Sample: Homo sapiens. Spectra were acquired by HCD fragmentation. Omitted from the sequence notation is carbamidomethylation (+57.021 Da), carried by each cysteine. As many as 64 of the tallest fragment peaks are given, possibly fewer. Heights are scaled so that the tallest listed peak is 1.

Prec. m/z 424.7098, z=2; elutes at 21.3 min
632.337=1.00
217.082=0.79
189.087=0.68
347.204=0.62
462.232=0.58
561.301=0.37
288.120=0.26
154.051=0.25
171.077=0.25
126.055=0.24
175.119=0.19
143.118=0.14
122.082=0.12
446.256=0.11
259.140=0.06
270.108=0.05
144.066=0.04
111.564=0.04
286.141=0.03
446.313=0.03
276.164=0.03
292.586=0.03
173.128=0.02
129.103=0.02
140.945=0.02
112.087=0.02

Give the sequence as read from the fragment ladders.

A neutral mass of 847.405 Da follows from the precursor at m/z 424.7098 with charge 2+.

y ladder, read from the C-terminal end, beginning with water plus a proton (19.018):
y1 175.119: +156.101 = R
y2 276.164: +101.045 = T
y3 347.204: +71.040 = A
y4 462.232: +115.028 = D
y5 561.301: +99.069 = V
y6 632.337: +71.036 = A
From: last y ion; to: whole peptide (MH+); difference: 216.08 = a gap consistent with D + T, or E + S

b series, read from the N-terminus, starting from a proton (1.007):
b2 217.082: +216.075 = a gap consistent with D + T, or E + S
b3 288.120: +71.038 = A

These steps get as far as <gap 216.075>AVDATR, leaving the gaps open.

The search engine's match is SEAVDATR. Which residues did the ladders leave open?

SE accounts for the 216.075 gap (calc. 216.075).
Whole peptide: calculated 847.404 Da, measured 847.405.

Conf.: 0.99
Assignments: 175.119 y1; 276.164 y2; 347.204 y3; 462.232 y4; 561.301 y5; 632.337 y6; 217.082 b2; 288.120 b3; 259.140 y2-NH3; 270.108 b3-H2O; 189.087 a2; 286.141 int. AVD; 112.087 imm. R-NH3